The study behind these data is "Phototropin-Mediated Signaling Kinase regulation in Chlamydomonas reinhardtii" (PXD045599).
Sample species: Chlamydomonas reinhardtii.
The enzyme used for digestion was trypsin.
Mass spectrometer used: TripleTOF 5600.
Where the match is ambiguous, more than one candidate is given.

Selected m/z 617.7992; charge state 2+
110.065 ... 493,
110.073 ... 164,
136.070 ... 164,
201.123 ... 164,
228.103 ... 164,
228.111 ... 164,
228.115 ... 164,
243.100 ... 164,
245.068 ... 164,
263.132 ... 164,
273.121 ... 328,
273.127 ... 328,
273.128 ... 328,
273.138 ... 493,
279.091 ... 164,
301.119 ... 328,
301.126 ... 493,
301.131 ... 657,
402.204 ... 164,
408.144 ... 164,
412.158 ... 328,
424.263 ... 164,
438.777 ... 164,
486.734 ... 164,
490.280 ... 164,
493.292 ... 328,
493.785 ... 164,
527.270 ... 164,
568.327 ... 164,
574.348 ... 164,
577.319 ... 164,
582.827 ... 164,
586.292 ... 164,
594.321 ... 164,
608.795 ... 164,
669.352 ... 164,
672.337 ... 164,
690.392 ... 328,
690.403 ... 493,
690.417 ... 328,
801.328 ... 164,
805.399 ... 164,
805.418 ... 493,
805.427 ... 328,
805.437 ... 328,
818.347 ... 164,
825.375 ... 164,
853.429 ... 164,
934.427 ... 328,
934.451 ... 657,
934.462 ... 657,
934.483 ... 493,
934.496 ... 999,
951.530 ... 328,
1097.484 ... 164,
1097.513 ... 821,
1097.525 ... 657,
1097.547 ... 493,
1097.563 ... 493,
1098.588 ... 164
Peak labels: 301.131 (b2) | 934.462 (y8) | 1097.525 (y9) | 273.138 (a2) | 805.418 (y7) | 412.158 (b3-H2O) | 690.392 (y6) | 110.073 (immonium H) | 486.734 (b8(2+)) | 490.280 (y4) | 577.319 (y5) | 608.795 (precursor-H2O(2+))
Candidate sequences:
  HYEDLSARPF 99%
Modified residues: none
Intensity explained: 25%
Bonds covered: 7 of 9
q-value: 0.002
Precursor neutral mass: 1233.584 Da
Peptide ends: one end was not made by the enzyme
Residues whose order the peaks leave open: A7-R8, P9-F10